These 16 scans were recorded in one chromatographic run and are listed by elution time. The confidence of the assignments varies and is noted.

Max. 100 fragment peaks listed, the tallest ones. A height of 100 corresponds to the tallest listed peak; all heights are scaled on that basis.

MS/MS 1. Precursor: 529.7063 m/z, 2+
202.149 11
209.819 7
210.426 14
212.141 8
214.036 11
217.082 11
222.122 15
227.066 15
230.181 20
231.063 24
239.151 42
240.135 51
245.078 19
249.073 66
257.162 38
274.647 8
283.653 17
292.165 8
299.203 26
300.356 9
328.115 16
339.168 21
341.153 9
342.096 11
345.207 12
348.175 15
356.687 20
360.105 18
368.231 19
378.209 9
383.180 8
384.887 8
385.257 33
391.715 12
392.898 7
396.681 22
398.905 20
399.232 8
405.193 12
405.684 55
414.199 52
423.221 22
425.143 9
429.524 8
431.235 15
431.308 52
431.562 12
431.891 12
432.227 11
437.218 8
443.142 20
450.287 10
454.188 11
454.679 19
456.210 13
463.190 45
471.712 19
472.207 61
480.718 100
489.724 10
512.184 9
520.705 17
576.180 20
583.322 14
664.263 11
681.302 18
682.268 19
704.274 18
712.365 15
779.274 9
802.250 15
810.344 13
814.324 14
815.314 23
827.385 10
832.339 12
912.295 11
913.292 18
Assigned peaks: 480.718 [precursor-H3PO4^2+], 249.073 [y2], 414.199 [b7-H3PO4^2+], 240.135 [b2-NH3], 463.190 [b7^2+], 239.151 [b2-H2O], 257.162 [b2], 385.257 [b3], 231.063 [y2-H2O], 356.687 [b6-H3PO4^2+], 576.180 [y5-H3PO4], 368.231 [b3-NH3], 454.679 [b7-NH3^2+], 245.078 [int(DE)], 681.302 [b5], 704.274 [y6-H3PO4], 360.105 [y3-H2O], 913.292 [y7-NH3], 520.705 [precursor-H2O^2+], 227.066 [int(DE-H2O)], 802.250 [y6], 712.365 [b6-H3PO4], 583.322 [b5-H3PO4], 810.344 [b6], 832.339 [y7-H3PO4], 912.295 [y7-H2O], 454.188 [b7-H2O^2+], 217.082 [int(DE-CO)], 827.385 [b7-H3PO4], 341.153 [b5^2+], 425.143 [int(KT(ph)D)], 292.165 [b5-H3PO4^2+]
Candidates, best first: {"KQKT(ph)DEDD": "90%"}
Bonds covered: 5 of 7
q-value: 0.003
Source protein: Prothymosin alpha (PTMA, P06454)

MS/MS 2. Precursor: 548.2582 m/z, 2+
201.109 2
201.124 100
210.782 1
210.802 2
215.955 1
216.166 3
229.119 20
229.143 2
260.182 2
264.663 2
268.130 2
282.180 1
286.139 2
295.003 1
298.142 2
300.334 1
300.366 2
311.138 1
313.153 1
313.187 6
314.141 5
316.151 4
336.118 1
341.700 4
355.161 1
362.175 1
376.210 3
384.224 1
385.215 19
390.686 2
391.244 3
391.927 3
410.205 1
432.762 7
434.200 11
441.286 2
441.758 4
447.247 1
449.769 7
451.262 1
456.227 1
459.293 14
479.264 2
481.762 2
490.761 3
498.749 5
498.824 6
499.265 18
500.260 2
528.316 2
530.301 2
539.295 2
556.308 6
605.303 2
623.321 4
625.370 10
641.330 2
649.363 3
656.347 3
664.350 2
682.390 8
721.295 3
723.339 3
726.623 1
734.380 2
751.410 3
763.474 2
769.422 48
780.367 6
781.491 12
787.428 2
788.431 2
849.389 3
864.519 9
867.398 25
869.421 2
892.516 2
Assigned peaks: 201.124 [a2], 769.422 [y8-H3PO4], 867.398 [y8], 229.119 [b2], 385.215 [y8-H3PO4^2+], 499.265 [precursor-H3PO4^2+], 459.293 [y4], 434.200 [y8^2+], 625.370 [y6-H3PO4], 682.390 [y7-H3PO4], 313.187 [y6-H3PO4^2+], 780.367 [y7], 316.151 [b3], 341.700 [y7-H3PO4^2+], 441.758 [y9-H3PO4^2+], 723.339 [y6], 849.389 [y8-H2O], 390.686 [y7^2+], 441.286 [y4-H2O], 298.142 [b3-H2O], 528.316 [y5-H3PO4], 264.663 [y5-H3PO4^2+], 355.161 [b4-H2O], 362.175 [y6^2+]
Candidates, best first: {"DISGPS(ph)PSKK": "85%"}
Bonds covered: 4 of 9
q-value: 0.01
Source protein: Methylthioribulose-1-phosphate dehydratase (APIP, Q96GX9)

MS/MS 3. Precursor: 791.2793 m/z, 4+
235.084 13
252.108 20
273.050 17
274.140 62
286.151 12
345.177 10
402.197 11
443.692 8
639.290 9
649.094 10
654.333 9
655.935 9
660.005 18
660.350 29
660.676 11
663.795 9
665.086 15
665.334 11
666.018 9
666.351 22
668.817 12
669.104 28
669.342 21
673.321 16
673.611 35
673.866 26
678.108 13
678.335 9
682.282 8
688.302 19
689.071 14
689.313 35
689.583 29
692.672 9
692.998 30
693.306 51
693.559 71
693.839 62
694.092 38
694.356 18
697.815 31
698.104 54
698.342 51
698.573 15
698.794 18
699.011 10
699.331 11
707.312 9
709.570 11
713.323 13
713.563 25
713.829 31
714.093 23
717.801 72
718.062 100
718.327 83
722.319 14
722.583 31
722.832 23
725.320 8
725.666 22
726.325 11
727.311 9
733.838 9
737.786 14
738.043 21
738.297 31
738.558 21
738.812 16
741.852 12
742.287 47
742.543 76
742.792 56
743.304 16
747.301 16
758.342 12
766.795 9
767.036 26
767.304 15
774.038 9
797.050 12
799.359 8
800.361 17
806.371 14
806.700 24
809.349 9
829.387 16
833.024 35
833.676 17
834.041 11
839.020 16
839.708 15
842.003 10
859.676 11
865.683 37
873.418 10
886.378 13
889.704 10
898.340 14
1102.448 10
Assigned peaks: no assignments
Candidates, best first: unidentified

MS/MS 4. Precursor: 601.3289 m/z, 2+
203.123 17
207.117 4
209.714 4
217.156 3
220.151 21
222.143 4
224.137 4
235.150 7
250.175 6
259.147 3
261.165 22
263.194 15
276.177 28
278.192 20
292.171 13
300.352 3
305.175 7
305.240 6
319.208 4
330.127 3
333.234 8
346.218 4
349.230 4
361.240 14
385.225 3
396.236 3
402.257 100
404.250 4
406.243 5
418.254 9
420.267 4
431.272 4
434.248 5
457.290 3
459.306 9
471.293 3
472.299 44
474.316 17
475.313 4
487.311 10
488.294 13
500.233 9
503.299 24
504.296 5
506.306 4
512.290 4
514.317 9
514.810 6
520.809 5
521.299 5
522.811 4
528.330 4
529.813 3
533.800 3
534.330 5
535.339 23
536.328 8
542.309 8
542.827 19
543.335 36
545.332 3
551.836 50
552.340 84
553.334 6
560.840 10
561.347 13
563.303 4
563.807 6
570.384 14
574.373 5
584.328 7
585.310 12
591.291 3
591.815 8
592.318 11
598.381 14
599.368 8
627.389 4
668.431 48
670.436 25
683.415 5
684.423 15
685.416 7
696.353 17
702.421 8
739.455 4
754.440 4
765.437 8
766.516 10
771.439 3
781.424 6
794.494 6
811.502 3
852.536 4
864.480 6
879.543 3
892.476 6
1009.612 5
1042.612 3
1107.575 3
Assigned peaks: no assignments
Candidates, best first: unknown

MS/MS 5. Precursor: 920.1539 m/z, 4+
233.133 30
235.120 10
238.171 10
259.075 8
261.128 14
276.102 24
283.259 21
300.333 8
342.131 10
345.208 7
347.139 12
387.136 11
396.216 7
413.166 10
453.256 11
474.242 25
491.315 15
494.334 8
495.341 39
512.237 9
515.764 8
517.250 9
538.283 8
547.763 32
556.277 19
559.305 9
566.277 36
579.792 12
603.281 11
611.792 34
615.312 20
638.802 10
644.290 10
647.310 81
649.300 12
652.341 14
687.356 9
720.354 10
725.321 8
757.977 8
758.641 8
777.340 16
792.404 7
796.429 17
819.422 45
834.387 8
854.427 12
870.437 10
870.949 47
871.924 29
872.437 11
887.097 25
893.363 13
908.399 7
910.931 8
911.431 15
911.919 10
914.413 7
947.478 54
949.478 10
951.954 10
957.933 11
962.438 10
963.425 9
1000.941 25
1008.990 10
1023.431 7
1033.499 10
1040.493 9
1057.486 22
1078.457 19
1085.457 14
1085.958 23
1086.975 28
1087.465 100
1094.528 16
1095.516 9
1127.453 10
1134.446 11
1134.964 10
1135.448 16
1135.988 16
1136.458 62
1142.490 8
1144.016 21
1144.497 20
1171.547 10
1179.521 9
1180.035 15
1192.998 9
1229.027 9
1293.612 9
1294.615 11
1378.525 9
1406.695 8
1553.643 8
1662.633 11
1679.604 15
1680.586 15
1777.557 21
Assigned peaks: no assignments
Candidates, best first: unknown

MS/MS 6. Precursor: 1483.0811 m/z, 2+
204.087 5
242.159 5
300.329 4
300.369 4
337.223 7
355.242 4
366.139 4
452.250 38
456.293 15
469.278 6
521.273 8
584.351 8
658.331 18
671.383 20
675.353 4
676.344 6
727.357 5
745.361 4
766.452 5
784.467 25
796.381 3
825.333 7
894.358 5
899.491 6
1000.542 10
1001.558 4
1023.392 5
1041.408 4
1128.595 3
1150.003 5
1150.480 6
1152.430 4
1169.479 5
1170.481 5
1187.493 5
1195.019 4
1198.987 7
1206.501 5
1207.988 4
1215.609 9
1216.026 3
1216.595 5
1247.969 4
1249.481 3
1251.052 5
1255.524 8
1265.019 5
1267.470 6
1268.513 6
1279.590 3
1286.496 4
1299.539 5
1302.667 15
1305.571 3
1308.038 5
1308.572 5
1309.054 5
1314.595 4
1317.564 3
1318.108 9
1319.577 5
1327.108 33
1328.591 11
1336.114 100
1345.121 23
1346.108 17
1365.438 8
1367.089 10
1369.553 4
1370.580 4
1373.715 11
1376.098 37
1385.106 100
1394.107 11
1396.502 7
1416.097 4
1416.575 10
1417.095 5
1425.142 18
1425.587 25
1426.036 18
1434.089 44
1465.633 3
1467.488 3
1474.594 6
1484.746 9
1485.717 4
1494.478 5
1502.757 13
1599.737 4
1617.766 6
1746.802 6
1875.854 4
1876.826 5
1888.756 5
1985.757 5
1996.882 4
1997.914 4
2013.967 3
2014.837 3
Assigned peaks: no assignments
Candidates, best first: unidentified

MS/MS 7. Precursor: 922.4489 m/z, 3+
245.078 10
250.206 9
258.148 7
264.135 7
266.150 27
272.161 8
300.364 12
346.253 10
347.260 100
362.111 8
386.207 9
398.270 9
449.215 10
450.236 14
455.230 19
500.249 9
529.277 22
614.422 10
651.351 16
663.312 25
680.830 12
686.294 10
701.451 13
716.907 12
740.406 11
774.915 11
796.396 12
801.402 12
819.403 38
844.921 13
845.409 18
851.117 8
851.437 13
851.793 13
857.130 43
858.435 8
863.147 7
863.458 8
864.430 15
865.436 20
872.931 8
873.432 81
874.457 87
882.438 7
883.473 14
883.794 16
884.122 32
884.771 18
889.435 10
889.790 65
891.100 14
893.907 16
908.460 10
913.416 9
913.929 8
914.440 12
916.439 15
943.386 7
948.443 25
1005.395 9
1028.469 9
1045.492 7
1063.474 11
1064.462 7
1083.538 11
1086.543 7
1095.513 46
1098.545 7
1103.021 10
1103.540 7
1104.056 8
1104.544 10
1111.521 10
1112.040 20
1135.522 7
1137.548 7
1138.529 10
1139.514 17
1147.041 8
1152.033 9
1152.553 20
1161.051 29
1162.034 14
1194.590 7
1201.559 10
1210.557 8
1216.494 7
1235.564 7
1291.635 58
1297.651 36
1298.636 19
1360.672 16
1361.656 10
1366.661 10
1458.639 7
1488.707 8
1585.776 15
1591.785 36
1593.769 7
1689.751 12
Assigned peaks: no assignments
Candidates, best first: unidentified

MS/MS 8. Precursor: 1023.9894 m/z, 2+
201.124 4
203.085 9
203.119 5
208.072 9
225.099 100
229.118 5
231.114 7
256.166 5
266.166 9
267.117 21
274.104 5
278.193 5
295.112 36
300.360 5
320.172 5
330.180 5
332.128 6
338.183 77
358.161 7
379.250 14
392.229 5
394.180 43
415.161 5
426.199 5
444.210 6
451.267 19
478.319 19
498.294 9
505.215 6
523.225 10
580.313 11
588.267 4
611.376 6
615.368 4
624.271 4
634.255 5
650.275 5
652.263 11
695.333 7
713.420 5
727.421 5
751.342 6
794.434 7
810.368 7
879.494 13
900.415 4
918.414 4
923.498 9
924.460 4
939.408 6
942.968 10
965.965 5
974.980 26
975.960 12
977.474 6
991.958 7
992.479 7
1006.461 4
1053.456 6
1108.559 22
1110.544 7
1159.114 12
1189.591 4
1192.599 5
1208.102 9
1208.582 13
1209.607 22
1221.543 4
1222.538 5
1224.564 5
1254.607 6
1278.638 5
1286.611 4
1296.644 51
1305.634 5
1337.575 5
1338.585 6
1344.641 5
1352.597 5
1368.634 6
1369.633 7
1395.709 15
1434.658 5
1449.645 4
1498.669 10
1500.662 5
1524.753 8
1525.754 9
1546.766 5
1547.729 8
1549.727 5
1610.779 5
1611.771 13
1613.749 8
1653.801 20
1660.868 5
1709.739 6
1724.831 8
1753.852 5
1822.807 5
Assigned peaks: no assignments
Candidates, best first: none found

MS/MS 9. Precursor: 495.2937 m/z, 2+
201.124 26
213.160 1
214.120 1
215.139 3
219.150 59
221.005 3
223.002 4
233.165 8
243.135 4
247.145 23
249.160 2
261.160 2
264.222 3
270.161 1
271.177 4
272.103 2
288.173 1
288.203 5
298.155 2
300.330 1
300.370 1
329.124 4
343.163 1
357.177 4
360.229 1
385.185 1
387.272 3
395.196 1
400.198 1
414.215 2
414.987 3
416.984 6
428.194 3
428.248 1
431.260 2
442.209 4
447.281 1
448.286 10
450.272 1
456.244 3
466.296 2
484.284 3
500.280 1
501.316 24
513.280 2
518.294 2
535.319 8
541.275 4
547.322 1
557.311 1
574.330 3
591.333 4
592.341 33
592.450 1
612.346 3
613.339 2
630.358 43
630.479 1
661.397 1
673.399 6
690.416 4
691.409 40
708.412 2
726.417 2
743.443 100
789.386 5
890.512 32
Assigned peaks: 743.443 [y6], 219.150 [a2], 630.358 [y5], 890.512 [y7], 501.316 [y4], 247.145 [b2], 233.165 [int(FL-CO)], 288.203 [y2], 357.177 [int(LEN)], 243.135 [int(LE)], 271.177 [y2-NH3], 612.346 [y5-H2O], 215.139 [int(LE-CO)], 456.244 [int(LENV)], 387.272 [y3], 484.284 [y4-NH3], 261.160 [int(FL)], 726.417 [y6-NH3], 343.163 [int(ENV)], 214.120 [int(NV)], 360.229 [b3], 213.160 [int(VI)]
Candidates, best first: {"VFLENVIR": "98%"}
Bonds covered: 6 of 7
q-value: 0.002
Source protein: Histone H4 (H4C1, P62805)

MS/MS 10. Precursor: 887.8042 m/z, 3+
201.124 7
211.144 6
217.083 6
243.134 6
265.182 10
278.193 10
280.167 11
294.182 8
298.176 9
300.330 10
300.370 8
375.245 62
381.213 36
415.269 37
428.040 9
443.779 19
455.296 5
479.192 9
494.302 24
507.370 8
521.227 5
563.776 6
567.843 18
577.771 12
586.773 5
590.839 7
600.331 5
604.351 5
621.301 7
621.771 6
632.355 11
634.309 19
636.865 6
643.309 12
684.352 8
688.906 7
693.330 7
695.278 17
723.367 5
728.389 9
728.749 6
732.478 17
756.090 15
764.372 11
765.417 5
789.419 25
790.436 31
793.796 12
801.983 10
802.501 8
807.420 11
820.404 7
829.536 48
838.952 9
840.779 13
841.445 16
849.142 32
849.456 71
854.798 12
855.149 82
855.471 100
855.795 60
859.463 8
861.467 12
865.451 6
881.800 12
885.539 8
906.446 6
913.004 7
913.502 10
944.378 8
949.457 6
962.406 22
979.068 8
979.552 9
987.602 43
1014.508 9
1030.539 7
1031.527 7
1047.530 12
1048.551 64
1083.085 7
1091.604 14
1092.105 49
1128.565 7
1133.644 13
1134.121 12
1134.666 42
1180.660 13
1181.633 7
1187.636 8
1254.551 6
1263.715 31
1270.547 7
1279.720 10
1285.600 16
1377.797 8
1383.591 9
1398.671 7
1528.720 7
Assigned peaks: no assignments
Candidates, best first: none found

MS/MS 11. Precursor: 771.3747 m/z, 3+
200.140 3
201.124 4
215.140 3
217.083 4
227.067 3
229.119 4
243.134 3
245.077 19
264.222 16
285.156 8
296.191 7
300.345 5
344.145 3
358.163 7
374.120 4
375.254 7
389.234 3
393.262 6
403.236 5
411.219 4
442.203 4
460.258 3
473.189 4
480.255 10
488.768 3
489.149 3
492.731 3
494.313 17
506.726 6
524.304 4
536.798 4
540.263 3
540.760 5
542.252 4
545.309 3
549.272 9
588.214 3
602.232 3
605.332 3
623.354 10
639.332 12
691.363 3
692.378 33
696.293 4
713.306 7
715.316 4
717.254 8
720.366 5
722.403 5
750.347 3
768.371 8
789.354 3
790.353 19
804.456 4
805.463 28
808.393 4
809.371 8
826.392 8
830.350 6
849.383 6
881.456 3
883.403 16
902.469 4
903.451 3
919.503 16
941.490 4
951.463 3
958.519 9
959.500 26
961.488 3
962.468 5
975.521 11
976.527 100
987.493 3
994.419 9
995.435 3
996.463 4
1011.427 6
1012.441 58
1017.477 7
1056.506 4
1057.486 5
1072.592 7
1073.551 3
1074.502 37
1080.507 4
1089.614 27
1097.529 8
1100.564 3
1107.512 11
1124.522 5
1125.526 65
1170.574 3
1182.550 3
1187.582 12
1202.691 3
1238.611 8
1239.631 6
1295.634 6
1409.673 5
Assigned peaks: no assignments
Candidates, best first: unidentified

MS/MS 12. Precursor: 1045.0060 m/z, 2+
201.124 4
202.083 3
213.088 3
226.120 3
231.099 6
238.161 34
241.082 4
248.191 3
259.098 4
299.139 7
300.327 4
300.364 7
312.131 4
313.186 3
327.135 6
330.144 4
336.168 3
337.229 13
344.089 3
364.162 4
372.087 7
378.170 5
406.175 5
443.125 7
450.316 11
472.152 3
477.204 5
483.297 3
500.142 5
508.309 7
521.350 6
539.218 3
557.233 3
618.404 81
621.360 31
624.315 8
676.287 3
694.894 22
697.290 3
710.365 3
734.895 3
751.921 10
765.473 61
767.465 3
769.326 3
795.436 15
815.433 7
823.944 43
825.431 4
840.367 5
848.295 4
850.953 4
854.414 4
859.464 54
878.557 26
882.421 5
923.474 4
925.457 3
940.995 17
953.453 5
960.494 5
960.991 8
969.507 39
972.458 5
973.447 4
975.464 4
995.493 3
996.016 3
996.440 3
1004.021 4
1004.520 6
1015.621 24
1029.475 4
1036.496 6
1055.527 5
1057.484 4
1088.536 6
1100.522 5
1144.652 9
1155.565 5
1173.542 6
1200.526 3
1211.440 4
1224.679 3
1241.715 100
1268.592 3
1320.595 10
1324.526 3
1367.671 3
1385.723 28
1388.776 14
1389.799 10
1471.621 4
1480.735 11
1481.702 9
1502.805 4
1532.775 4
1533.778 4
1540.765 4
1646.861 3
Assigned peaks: 1385.723 [y13], 299.139 [a2], 327.135 [b2], 1088.536 [y10], 1036.496 [precursor-NH3^2+], 975.464 [y9], 1533.778 [y14 isotope], 1532.775 [y14], 557.233 [b4], 313.186 [y3-H2O], 539.218 [b4-H2O]
Candidates, best first: {"YYTEFPTVLDITAEDPSK": "30%"}

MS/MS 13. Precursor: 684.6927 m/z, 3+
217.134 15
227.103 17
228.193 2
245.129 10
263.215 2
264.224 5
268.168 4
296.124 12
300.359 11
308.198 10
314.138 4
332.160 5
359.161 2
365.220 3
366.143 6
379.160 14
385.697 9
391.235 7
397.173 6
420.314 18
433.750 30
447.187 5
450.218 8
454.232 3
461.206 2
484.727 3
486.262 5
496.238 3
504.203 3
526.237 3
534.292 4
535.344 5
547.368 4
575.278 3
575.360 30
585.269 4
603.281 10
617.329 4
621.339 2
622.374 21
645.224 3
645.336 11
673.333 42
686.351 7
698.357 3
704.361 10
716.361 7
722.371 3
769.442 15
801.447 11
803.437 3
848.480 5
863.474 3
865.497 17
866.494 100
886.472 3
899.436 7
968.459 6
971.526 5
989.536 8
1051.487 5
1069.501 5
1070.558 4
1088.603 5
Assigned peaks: no assignments
Candidates, best first: unidentified

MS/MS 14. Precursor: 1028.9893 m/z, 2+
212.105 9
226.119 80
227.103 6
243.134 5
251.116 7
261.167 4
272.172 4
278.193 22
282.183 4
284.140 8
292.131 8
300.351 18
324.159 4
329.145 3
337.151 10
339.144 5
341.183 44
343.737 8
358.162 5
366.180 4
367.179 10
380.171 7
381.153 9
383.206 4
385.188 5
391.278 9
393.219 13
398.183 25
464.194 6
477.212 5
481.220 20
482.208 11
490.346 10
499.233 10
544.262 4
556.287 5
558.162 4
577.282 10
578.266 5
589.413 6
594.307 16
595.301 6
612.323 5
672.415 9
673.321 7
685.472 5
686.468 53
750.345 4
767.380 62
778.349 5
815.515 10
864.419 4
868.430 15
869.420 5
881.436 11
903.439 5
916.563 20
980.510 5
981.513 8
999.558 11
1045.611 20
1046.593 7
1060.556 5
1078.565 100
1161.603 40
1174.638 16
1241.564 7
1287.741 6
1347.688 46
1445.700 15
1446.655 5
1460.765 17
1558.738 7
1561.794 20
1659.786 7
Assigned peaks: no assignments
Candidates, best first: no reliable match

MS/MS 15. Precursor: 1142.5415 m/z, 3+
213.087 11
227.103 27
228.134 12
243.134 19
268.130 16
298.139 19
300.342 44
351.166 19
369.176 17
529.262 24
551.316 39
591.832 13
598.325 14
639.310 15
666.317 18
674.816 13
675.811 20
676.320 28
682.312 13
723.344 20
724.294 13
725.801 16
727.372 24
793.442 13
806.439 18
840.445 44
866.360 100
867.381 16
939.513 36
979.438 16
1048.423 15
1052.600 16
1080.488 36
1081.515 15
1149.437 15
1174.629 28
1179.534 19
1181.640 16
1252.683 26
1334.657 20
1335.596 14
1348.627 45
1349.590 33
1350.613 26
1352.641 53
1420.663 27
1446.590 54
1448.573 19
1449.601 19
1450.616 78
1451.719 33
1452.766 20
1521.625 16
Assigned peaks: 1446.590 [y14], 1348.627 [y14-H3PO4], 840.445 [b9], 939.513 [b10], 1252.683 [b13], 529.262 [int(PTSTAA)], 727.372 [b8], 298.139 [int(APE)], 369.176 [int(AAPE)], 1052.600 [b11], 1181.640 [b12], 1149.437 [y11], 598.325 [b7], 674.816 [y14-H3PO4^2+], 228.134 [b3]
Candidates, best first: {"VAGEGALELVLEAAGAPTSTAAPEAGEDEGPPS(ph)PGK": "90%"}
Bonds covered: 10 of 35
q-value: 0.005
Source protein: DNL-type zinc finger protein (DNLZ, Q5SXM8)

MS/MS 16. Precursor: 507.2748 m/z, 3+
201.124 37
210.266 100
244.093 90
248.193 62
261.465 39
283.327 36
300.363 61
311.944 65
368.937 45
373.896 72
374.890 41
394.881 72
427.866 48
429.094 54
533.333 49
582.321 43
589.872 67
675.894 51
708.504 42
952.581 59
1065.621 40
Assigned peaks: no assignments
Candidates, best first: no peptide assigned

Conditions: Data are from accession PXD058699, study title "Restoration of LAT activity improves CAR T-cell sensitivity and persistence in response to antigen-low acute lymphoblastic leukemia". The analysed material came from Homo sapiens. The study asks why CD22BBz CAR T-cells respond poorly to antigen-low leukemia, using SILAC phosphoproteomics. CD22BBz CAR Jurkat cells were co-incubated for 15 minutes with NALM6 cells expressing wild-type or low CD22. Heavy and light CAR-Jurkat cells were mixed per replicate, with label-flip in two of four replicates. SDS/TCEP lysis, SP3 digestion with Lys-C/trypsin, TiO2 then Fe-NTA phosphopeptide enrichment, high-pH C18 fractionation into 12 concatenated fractions; SILAC (light/medium/heavy) analysed on Q Exactive HF-X. Recorded for this sample: strain: Jurkat (CD22BBz CAR clone) co-incubated with NALM6; material: cells; time: 15 min co-incubation; extract: phosphopeptides (TiO2 and Fe-NTA enrichment); fraction: high pH fraction 11. For digestion, trypsin was used. Setup: Q Exactive HF-X, HCD.